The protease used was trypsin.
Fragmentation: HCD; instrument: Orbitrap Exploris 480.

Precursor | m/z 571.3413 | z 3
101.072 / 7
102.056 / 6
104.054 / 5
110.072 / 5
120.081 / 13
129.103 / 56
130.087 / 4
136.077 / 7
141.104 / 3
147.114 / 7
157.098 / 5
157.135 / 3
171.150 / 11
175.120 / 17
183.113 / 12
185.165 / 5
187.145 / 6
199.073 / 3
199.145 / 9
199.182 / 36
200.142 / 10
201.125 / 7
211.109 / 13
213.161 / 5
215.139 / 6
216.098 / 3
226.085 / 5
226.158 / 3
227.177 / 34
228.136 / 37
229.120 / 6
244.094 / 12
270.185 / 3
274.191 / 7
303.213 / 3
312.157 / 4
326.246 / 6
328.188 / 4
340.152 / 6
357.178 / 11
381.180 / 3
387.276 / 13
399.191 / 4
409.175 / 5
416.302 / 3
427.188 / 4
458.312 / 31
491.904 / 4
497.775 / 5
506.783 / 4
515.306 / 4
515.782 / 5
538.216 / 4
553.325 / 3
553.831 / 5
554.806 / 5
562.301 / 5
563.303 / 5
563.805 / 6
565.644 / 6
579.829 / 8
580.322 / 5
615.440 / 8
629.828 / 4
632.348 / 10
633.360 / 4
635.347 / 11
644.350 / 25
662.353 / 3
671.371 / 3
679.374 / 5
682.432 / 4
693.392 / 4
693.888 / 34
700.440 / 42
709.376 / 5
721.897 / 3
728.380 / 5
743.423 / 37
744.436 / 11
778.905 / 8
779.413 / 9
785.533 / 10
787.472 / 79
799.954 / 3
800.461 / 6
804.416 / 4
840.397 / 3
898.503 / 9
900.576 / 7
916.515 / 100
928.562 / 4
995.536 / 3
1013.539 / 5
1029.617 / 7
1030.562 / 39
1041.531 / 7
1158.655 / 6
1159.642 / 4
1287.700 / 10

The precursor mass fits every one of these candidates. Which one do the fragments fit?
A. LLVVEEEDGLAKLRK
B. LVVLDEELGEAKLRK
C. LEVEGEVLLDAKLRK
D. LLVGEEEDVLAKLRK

A, which is LLVVEEEDGLAKLRK. Ion types: b and y; matched: 17 for A, 8 for B, 5 for C and 9 for D.

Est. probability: 99%
What each peak is:
imm E: 102.056
y1-H2O: 129.103
y1-NH3: 130.087
y1: 147.114
a2: 199.182
y3-NH3++: 200.142
b2: 227.177
y2: 303.213
b3: 326.246
int. VVE: 328.188
int. DGLA: 357.178
y3: 416.302
y9-NH3++: 506.783
y9++: 515.306
y10++: 579.829
y5: 615.440
y11-H2O++: 635.347
y11++: 644.350
y12++: 693.888
y13++: 743.423
y7: 785.533
y14++: 799.954
y8: 900.576
y9: 1029.617
y10: 1158.655
y11: 1287.700